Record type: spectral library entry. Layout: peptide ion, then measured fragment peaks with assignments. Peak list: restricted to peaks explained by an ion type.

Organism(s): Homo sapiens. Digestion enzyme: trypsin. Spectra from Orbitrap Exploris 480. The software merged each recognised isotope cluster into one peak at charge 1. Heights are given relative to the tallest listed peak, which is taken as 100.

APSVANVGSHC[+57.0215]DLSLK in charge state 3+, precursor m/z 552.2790
BEGIN PEAKS
* m/z=110.0709 | intensity=7.6 | id=immonium H
* m/z=129.1024 | intensity=16.5 | id=y1-H2O
* m/z=130.0863 | intensity=3.9 | id=y1-NH3
* m/z=141.1020 | intensity=20.6 | id=a2
* m/z=147.1131 | intensity=9.3 | id=y1
* m/z=157.0973 | intensity=3.5 | id=internal VG
* m/z=159.1133 | intensity=5.0 | id=internal SV-CO
* m/z=169.0974 | intensity=12.1 | id=b2
* m/z=185.0921 | intensity=5.7 | id=internal PS
* m/z=186.0888 | intensity=3.5 | id=internal AN
* m/z=187.1077 | intensity=4.9 | id=internal SV
* m/z=201.1236 | intensity=6.6 | id=internal LS
* m/z=256.1271 | intensity=5.2 | id=b3
* m/z=460.3135 | intensity=3.8 | id=y4
* m/z=508.7448 | intensity=4.0 | id=y9 2+
* m/z=872.4294 | intensity=4.6 | id=y7
* m/z=959.4621 | intensity=4.0 | id=y8
* m/z=1016.4790 | intensity=12.3 | id=y9
* m/z=1229.5948 | intensity=12.4 | id=y11
* m/z=1300.6335 | intensity=40.0 | id=y12
* m/z=1399.6959 | intensity=21.1 | id=y13
* m/z=1486.7321 | intensity=60.6 | id=y14
* m/z=1583.7854 | intensity=100.0 | id=y15
END PEAKS
Match probability: 99%